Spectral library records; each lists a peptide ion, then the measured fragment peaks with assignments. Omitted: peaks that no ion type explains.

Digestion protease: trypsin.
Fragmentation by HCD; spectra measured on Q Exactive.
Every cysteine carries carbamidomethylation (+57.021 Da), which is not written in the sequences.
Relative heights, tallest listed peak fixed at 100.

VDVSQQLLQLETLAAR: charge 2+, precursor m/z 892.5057
175.12 28.1 "y1"
187.11 13.3 "a2"
215.10 20.4 "b2"
216.10 18.1 "internal SQ"
242.15 6.0 "internal QL"
246.16 18.0 "y2"
257.12 8.0 "internal QQ"
297.16 6.7 "internal VSQ-H2O"
302.13 5.7 "internal DVS"
314.17 17.3 "b3"
315.17 6.8 "internal VSQ"
317.19 31.3 "y3"
344.16 14.8 "internal SQQ"
383.19 7.0 "b4-H2O"
401.20 11.1 "b4"
430.19 6.0 "internal DVSQ"
430.28 11.9 "y4"
443.22 5.6 "internal VSQQ"
457.24 9.1 "internal SQQL"
529.26 10.4 "b5"
531.33 25.4 "y5"
639.31 6.8 "b6-H2O"
640.30 6.1 "b6-NH3"
657.32 19.0 "b6"
660.37 41.4 "y6"
683.40 9.7 "y12-H2O++"
683.89 5.7 "y12-NH3++"
753.38 5.1 "b7-NH3"
770.41 16.1 "b7"
773.45 56.3 "y7"
883.50 19.5 "b8"
901.51 78.6 "y8"
1011.55 5.9 "b9"
1014.59 100.0 "y9"
1127.68 61.8 "y10"
1238.71 11.3 "y11-NH3"
1255.74 49.8 "y11"
1383.80 13.3 "y12"
1470.83 19.0 "y13"
ID confidence: very high